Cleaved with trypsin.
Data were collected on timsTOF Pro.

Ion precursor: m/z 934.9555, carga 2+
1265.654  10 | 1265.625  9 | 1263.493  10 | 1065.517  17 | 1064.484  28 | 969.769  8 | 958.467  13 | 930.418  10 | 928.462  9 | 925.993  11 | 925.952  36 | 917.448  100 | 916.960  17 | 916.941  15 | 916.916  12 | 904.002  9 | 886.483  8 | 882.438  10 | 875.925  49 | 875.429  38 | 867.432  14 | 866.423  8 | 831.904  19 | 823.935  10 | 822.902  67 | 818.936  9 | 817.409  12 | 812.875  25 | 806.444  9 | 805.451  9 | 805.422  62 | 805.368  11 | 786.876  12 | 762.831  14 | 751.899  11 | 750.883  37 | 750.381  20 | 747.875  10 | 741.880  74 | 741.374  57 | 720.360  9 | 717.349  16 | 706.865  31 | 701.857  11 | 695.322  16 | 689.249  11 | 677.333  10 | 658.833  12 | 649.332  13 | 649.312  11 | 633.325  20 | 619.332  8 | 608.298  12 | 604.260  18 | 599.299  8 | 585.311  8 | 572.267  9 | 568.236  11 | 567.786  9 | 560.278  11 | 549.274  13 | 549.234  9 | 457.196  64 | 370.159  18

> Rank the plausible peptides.
AFTDLTRPYSLFSYST
Chance of being right: 99%

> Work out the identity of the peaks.
370.159 (y3), 457.196 (y4), 567.786 (b10-H2O²⁺), 604.260 (y5), 633.325 (b11²⁺), 649.312 (b6), 706.865 (b12²⁺), 717.349 (y6), 741.374 (b13-H2O²⁺), 741.880 (b13-NH3²⁺), 750.381 (b13²⁺), 805.422 (b7), 822.902 (b14-H2O²⁺), 831.904 (b14²⁺), 866.423 (b15-H2O²⁺), 875.429 (b15²⁺), 875.925 (b15²⁺ 13C), 925.952 (prec-H2O²⁺), 1064.484 (y9), 1065.517 (b9), 1265.654 (b11)

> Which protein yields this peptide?
Mucosal pentraxin (MPTX, Q3T166), residues 58 to 73.

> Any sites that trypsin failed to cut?
No missed sites.

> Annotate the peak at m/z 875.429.
m/z 875.429 = b15²⁺; the first 15 residues (AFTDLTRPYSLFSYS), charge 2+.

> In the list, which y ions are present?
y3, y4, y5, y6 and y9.